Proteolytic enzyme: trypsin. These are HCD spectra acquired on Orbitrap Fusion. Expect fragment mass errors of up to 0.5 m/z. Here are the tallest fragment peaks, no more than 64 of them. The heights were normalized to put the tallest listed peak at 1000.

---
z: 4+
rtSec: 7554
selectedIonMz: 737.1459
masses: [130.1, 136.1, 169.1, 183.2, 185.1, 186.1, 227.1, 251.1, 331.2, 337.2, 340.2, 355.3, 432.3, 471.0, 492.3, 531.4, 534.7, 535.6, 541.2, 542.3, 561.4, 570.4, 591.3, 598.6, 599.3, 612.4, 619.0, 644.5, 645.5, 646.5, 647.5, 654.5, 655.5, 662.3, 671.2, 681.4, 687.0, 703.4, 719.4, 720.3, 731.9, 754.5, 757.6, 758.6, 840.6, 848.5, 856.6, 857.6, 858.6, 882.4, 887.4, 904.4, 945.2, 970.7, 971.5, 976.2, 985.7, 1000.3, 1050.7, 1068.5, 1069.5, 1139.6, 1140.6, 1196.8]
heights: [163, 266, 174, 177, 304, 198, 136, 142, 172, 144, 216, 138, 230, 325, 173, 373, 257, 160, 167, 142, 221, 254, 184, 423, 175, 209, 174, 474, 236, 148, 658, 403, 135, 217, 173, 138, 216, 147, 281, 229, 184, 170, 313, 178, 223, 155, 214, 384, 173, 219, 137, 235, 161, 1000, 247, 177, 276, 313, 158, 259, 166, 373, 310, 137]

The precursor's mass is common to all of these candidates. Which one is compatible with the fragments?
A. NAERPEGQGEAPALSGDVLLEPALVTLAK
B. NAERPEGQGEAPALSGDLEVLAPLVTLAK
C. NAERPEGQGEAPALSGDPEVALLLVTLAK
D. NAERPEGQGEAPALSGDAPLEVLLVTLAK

D, sequence NAERPEGQGEAPALSGDAPLEVLLVTLAK.

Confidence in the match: secure
Marked peaks: 130.1 [y1-NH3], 169.1 [b2-NH3], 331.2 [y3], 432.3 [y4], 531.4 [y5], 534.7 [b10++], 570.4 [b11++], 598.6 [y11++], 619.0 [b12++], 644.5 [y6], 645.5 [y6 isotope], 654.5 [b13++], 757.6 [y7], 758.6 [y7 isotope], 840.6 [b17++], 856.6 [y8], 882.4 [b8], 904.4 [y18++], 985.7 [y9], 1068.5 [b10], 1069.5 [b10 isotope], 1139.6 [b11], 1140.6 [b11 isotope]